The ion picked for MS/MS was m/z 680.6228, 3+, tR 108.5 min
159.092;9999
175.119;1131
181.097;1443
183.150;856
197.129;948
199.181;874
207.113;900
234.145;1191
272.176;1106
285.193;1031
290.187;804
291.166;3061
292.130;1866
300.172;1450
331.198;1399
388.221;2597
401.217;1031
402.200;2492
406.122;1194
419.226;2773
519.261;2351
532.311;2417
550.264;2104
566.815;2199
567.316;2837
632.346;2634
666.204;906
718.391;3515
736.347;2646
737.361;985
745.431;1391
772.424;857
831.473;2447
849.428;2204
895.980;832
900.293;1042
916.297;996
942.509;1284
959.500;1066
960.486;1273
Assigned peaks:
y2 +SK: 234.145
y3 +G: 291.166
y4 +Q: 419.226
y5 +M: 550.264
y6 +W: 736.347
y7 +L: 849.428
b3 +MNC(cam): 406.122
b5 +ME: 666.204
y4-H2O: 401.217
y4-NH3: 402.200
int. LW-CO: 272.176
int. YQ: 292.130
int. LW: 300.172
Imm-W: 159.092
Proposed peptide: MNC(cam)MEYAYQLWMQGSK
Assignment confidence: confident, 99%
Modified residues: carbamidomethylation on C3 | Elemental formula: C88H130N22O26S4 | Calculated monoisotopic mass: 2038.8409 Da | Bond coverage: 8 of 15 | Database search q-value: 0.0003 | Source protein: 30K protein 4 (101747018, H9B437) | Protein positions: 72-87 | Organism: Bombyx mori | Observed mass: 2038.847 Da | Residues whose order the peaks leave open: M1-C3, M4-E5, Y6-Q9, S15-K16

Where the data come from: Taxon: Bombyx mori. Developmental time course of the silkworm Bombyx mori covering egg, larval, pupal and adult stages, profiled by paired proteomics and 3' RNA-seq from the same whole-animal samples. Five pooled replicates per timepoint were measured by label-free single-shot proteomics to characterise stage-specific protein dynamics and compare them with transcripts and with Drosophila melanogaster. Conditions of this sample: material: whole animal; time: egg, freshly laid (white); stage: egg. Proteins were proteolysed with trypsin. Instrument: Orbitrap Exploris 480 (fragmentation by HCD).